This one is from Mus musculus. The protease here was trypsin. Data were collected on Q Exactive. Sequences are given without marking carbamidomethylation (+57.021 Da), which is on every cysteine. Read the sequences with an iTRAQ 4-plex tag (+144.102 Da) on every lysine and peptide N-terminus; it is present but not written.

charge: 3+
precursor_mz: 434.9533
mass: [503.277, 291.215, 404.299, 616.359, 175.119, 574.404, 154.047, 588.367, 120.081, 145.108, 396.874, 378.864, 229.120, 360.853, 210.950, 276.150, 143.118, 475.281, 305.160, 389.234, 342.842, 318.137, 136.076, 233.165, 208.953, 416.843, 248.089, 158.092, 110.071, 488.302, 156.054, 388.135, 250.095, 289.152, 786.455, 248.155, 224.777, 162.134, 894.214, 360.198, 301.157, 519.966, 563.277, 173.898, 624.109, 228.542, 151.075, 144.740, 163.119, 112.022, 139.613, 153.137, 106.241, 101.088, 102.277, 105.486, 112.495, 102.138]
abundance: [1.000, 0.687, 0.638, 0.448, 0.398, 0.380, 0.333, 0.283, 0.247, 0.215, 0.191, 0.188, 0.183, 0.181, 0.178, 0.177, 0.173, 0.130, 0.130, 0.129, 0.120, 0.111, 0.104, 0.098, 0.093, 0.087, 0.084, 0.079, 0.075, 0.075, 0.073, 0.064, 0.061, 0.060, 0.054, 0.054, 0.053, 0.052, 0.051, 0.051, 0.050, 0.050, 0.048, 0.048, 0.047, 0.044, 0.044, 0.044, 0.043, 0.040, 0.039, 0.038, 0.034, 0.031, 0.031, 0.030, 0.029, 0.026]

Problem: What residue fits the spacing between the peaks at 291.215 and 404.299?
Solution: Gap of 113.084 observed, consistent with residue mass 113.084 for leucine or isoleucine (L/I).

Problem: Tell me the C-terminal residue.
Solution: Lysine (K)

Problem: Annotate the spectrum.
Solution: 503.277 b3+, 291.215 y1+, 404.299 y2+, 616.359 b4+, 574.404 y4+, 588.367 a4+, 145.108 intact tag, 276.150 b1+, 475.281 a3+, 389.234 b2+, 248.155 a1+

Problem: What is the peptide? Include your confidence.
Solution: MLNLLGILK
Chance of being right: 99%